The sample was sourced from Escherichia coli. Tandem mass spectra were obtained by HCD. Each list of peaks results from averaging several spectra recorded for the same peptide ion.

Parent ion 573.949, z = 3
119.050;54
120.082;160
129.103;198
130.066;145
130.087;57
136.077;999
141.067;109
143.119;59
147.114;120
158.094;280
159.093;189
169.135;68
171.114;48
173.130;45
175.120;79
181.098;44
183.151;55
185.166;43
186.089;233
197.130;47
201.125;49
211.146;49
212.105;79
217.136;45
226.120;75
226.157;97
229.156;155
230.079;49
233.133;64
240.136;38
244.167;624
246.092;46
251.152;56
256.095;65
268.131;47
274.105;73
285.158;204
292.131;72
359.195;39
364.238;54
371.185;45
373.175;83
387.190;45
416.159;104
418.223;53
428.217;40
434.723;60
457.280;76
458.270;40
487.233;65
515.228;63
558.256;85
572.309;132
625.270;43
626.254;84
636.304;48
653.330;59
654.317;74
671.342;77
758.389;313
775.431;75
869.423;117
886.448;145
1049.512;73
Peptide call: NAVGTDLYQWDNVPK (prob. 0.99)
Modified residues: none
Calculated monoisotopic mass: 1718.8264 Da
Matched intensity: 72%
Bond coverage: 10 of 14
Taxon: Escherichia coli
Order taken from the database: N1-A2, G4-D6, N12-V13
Identified fragments:
y1	147.11
y2	244.17
y4	457.28
y5	572.31
y6	758.39
y7	886.45
y8	1049.51
b2	186.09
b3	285.16
b6	558.26
b7	671.34
y1-H2O	129.10
y1-NH3	130.09
y2-H2O	226.16
y6-NH3++	371.19
y7-NH3	869.42
y7-H2O++	434.72
b3-NH3	268.13
b7-H2O	653.33
b7-NH3	654.32
a2	158.09
internal-AV-CO	143.12
internal-VP-CO	169.14
internal-AV	171.11
internal-VP	197.13
internal-DN	230.08
internal-GTD-H2O	256.10
internal-GTD	274.11
internal-YQ	292.13
internal-VGTD	373.18
internal-GTDL	387.19
internal-WDN	416.16
internal-WDNV	515.23
imm(Y)	136.08
imm(W)	159.09